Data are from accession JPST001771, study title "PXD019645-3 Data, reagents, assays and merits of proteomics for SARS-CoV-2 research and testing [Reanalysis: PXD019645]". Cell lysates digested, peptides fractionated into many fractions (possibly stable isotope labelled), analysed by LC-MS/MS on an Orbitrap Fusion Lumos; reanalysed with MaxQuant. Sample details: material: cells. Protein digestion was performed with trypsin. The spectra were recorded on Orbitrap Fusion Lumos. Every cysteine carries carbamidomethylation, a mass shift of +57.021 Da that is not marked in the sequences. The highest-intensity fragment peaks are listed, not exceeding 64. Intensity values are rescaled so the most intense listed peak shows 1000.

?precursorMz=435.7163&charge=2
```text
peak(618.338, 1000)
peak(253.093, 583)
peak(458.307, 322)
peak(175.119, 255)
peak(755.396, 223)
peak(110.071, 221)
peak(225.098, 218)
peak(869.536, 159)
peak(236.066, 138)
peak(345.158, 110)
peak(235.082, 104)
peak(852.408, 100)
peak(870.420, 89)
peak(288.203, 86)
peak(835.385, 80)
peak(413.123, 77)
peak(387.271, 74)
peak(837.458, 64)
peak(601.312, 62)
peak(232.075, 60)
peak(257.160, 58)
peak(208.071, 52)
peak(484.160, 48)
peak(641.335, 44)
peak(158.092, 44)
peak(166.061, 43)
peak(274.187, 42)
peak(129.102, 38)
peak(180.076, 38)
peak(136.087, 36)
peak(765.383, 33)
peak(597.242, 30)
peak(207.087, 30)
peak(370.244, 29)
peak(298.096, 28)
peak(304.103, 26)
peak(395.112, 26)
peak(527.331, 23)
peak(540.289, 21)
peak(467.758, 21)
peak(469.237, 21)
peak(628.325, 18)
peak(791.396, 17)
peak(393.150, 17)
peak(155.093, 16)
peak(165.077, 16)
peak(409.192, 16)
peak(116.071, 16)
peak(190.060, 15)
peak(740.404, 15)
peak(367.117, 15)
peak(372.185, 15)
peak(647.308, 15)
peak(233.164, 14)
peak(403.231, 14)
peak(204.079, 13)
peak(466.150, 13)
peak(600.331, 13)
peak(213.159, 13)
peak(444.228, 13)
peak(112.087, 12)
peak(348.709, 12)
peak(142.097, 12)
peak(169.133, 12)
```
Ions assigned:
110.07,imm(H)
112.09,imm(R-NH3)
158.09,y1-NH3
175.12,y1
204.08,int. CA-CO
213.16,int. LV
225.10,a2
232.08,int. CA
235.08,b2-H2O
253.09,b2
257.16,y2-NH3
274.19,y2
298.10,int. HC
345.16,int. CAL
370.24,y3-NH3
387.27,y3
395.11,b3-H2O
413.12,b3
444.23,int. CALV
458.31,y4
466.15,b4-H2O
484.16,b4
597.24,b5
601.31,y5-NH3
618.34,y5
755.40,y6
870.42,prec
Leading candidate: DHCALVR
Confidence: very high, 99%
Also possible: nothing close
PTMs: only the fixed ones | Formula: C35H59N13O11S | Calculated mass: 869.4178 Da | Backbone bonds with an ion: 6 of 6 | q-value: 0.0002 | Observed mass: 869.418 Da